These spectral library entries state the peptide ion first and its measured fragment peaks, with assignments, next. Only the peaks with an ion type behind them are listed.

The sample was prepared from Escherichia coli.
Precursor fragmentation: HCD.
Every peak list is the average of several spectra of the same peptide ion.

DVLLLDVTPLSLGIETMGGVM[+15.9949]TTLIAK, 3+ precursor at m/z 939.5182
200.140	3	y2-H2O
211.144	5	int PL
213.160	3	int VL
215.103	58	b2
215.137	4	int TL
218.150	24	y2
243.134	4	int IE
316.150	3	int DVT
328.187	100	b3
331.234	10	y3
342.202	10	int LLD
399.223	3	int TPLS
413.277	6	a4
429.235	4	int LDVT
441.271	50	b4
444.319	6	y4
455.286	8	int LLLD
468.282	5	int PLSLG
545.366	5	y5
581.365	6	int PLSLGI
646.413	8	y6
669.383	11	b6
768.451	10	b7
793.447	15	y7
869.499	12	b8
942.558	16	y10-CH4SO
949.537	13	y9
974.529	6	y19 2+
1006.561	40	y10
1137.601	13	y11
1174.649	7	y12-CH4SO
1238.649	17	y12
1303.690	6	y13-CH4SO
1367.689	14	y13
1473.804	6	y15-CH4SO
1537.795	13	y15
Est. probability: 99%